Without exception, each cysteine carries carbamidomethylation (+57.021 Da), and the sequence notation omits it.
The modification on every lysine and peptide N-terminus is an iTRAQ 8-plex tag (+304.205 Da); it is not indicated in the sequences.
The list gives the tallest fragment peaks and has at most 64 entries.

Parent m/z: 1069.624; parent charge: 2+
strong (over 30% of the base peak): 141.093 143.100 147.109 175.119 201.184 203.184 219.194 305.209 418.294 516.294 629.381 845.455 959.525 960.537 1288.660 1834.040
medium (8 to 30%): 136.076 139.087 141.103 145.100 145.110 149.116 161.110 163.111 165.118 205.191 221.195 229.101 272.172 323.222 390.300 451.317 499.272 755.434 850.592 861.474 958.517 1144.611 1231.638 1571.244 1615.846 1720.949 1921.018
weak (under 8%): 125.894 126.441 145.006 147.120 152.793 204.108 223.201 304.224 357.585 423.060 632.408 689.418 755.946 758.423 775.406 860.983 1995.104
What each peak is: 175.119 is y1, 229.101 is internal-PM, 390.300 is a1, 418.294 is b1, 499.272 is y4-NH3, 516.294 is y4, 629.381 is y5, 755.434 is b9++, 758.423 is y6, 845.455 is y7, 850.592 is b2, 860.983 is y13++, 1144.611 is y10, 1231.638 is y11, 1288.660 is y12, 1720.949 is y13, 1834.040 is b12-NH3
Possible peptides:
1) LKGSGLESELPMLR [very strong, 99%]
Calculated mass: 2137.2390 Da | Intensity explained: 43% | Backbone bonds with an ion: 9 of 13 | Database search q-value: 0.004 | Order taken from the database: G5-E7, P11-L13

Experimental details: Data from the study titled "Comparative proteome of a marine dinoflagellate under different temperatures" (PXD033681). Sample: Prorocentrum donghaiense. The study asks how temperature changes the proteome of the marine dinoflagellate Prorocentrum donghaiense. Cultures were acclimated semi-continuously at 19, 22, 25 and 28 °C, and two biological replicates per temperature were combined in one iTRAQ 8-plex set that was fractionated before LC-MS/MS. The sample: material: cells; medium: K medium in filtered seawater (30 psu); itraq mix: 19, 22, 25 and 28 °C, two biological replicates each. The digestion used trypsin. Recorded with HCD fragmentation (instrument: Q Exactive).